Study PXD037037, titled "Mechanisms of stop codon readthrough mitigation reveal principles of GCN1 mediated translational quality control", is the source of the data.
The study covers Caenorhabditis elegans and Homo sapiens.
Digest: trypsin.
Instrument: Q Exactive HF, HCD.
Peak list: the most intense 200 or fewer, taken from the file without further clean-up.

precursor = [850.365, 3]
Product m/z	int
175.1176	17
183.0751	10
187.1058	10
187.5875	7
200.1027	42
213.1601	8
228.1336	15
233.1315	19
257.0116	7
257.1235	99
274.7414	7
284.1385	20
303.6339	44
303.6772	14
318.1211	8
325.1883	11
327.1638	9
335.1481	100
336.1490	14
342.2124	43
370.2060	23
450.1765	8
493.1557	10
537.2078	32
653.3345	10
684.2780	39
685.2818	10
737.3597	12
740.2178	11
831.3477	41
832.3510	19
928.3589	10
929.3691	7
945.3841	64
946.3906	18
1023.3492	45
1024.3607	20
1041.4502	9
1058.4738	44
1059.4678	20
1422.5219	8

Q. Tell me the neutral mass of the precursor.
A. 2548.073 Da, the result of (m/z minus 1.00728) times 3.

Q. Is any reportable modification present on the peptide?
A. Yes. Mods: carbamidomethylation on C8, oxidation on M10 and carbamidomethylation on C20.

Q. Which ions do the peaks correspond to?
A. 175.1176 (y1), 335.1481 (y2), 450.1765 (y3), 537.2078 (y4), 684.2780 (y5), 831.3477 (y6), 945.3841 (y7), 1058.4738 (y8), 200.1027 (b2), 257.1235 (b3), 370.2060 (b4), 653.3345 (b6), 318.1211 (y2-NH3), 928.3589 (y7-NH3), 1041.4502 (y8-NH3), 183.0751 (b2-NH3), 342.2124 (a4), 213.1601 (internal VL), 228.1336 (internal LN), 284.1385 (internal PW), 493.1557 (internal TM[Oxidation]ED), 336.1490 (y2 iso1), 685.2818 (y5 iso1), 832.3510 (y6 iso1), 929.3691 (y7-NH3 iso1), 946.3906 (y7 iso1), 1059.4678 (y8 iso1)

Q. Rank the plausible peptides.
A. AQGLPWSC[Carbamidomethyl]TM[Oxidation]EDVLNFFSDC[Carbamidomethyl]R
Confidence in the match: very high, 99%
Also possible: nothing close